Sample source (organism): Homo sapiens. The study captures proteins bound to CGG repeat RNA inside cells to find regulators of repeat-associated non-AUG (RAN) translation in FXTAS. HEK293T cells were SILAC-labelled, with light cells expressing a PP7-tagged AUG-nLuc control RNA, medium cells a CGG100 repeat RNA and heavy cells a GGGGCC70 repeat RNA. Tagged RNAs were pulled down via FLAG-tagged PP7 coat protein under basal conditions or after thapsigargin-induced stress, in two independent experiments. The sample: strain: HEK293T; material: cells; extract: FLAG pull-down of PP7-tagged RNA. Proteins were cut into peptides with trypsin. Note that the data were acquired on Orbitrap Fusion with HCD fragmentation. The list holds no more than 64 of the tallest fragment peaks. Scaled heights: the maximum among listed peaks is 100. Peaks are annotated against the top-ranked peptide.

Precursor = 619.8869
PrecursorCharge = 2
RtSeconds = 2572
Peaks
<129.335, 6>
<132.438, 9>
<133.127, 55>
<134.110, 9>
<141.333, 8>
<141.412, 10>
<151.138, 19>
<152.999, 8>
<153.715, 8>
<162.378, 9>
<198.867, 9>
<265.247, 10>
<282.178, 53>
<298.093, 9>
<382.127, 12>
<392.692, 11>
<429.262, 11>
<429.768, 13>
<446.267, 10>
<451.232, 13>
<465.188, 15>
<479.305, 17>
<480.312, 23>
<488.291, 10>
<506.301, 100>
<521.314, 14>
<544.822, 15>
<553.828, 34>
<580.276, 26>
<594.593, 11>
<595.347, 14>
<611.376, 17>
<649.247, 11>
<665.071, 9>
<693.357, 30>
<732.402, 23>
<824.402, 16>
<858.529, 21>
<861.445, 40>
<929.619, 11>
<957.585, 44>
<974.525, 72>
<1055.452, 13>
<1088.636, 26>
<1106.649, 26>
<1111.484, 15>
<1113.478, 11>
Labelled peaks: y1 +K(+4.03) = 151.138, y2 +M = 282.178, y4 +VV = 480.312, y5 +D = 595.347, y6 +H = 732.402, y7 +E = 861.445, y8 +I = 974.525, y9 +K(+4.03) = 1106.649, y9^2 = 553.828, b2 +K(+4.03)K(+4.03) = 265.247, b7 = 858.529, b7^2 = 429.768, b8 +V = 957.585, b8^2 = 479.305, b9 +M = 1088.636, b9^2 = 544.822, y1-H2O = 133.127, y1-NH3 = 134.110, precursor-NH3^2 = 611.376, int. HDVV = 451.232
Sequence: K(+4.03)K(+4.03)IEHDVVMK(+4.03)
Reliability: very high, 99%
Monoisotopic mass: 1237.7606 Da; Explained intensity: 57%; Protein: Leydig cell tumor 10 kDa protein homolog (C19orf53, Q9UNZ5); Residues: 59-68; Neutral mass: 1237.759 Da; Order taken from the database: none